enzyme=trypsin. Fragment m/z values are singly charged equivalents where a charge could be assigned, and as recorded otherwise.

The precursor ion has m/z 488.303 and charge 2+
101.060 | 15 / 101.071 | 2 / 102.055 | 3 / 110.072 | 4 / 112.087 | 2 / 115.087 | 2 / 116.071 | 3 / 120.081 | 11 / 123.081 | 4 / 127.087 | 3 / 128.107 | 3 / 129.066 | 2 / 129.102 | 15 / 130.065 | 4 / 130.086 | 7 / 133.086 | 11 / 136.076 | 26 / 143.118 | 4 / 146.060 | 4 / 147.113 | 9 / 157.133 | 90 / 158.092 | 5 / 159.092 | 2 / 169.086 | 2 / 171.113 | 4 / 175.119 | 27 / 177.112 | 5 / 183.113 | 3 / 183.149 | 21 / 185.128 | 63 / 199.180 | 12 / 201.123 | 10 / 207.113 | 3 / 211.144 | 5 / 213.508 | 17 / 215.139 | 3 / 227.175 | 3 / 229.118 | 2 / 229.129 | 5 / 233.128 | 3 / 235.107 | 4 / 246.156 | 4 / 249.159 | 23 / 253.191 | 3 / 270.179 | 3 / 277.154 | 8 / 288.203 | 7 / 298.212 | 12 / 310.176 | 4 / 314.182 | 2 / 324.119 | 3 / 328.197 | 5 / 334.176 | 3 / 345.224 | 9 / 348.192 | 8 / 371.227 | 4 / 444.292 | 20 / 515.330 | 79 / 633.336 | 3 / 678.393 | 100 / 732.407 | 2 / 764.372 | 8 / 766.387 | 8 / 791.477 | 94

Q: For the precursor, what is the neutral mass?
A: 974.591 Da, the result of (m/z minus 1.00728) times 2.

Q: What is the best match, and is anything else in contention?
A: AILYAVVAR
Chance of being right: 0.99

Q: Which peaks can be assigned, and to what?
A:
mz,ion
112.09,imm(R-NH3)
136.08,imm(Y)
143.12,internal AV-CO
157.13,a2+
158.09,y1-NH3+
171.11,internal AV
175.12,y1+
185.13,b2+
199.18,internal IL-CO
207.11,internal YA-CO
227.18,internal IL
229.13,y2-NH3+
235.11,internal YA
246.16,y2+
249.16,internal LY-CO
270.18,internal AVV
277.15,internal LY
298.21,b3+
328.20,y3-NH3+
334.18,internal YAV
345.22,y3+
348.19,internal LYA
444.29,y4+
515.33,y5+
678.39,y6+
791.48,y7+

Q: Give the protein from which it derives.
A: Vesicle-associated membrane protein 714 isoform X1 (LOC104237012, A0A1U7XR09, Nicotiana sylvestris), residues 2 to 10 (shared; other genes: 3).

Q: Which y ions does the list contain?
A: y1, y2, y3, y4, y5, y6 and y7.